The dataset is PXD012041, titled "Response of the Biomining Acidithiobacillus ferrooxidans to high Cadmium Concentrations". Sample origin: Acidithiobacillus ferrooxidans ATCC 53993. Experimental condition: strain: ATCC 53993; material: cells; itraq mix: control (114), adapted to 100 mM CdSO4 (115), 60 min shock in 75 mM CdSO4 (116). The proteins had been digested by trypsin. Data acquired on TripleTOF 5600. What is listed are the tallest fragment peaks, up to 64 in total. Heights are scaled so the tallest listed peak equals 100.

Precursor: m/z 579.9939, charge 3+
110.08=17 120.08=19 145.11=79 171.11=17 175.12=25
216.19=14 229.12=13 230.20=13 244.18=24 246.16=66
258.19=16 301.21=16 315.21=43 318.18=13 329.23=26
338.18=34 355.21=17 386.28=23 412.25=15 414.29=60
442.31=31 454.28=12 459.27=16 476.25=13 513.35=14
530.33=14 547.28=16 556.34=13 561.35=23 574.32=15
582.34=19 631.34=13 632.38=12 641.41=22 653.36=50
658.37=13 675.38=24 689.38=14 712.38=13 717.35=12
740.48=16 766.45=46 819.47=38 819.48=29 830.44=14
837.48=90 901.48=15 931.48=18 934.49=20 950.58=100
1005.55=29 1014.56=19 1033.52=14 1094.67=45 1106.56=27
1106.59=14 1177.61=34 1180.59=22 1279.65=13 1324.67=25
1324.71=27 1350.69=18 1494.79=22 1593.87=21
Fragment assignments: {"y_1 +R": 175.12, "y_2 +A": 246.16, "y_4 +TE": 476.25, "y_5 +A": 547.28, "y_6 +K(+144.10)": 819.48, "y_7 +D": 934.49, "y_8 +A": 1005.55, "y_9 +T": 1106.59, "y_10 +A": 1177.61, "y_11 +F": 1324.71, "y_12^2+ +V": 712.38, "y_13 +A": 1494.79, "b_1 +(+144.10)-V": 244.18, "b_2 +A": 315.21, "b_3 +V": 414.29, "b_4 +F": 561.35, "b_5 +A": 632.38, "b_8-18": 901.48, "a_1": 216.19, "a_3": 386.28, "precursor-17^3+": 574.32, "int. AVF": 318.18, "int. ADK(+144.10)": 459.27, "F immonium": 120.08}
Putative peptide: (+144.10)-VAVFATADK(+144.10)ATEAR
Certainty: 0.99
Molecular formula: C71[13C]6H128N20[15N]2O23
Precursor error: -3.8 ppm
Intensity explained: 36%
Bonds covered: 12 of 13
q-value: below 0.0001
Neutral mass: 1736.960 Da
Order not fixed by the main ion series: T11-E12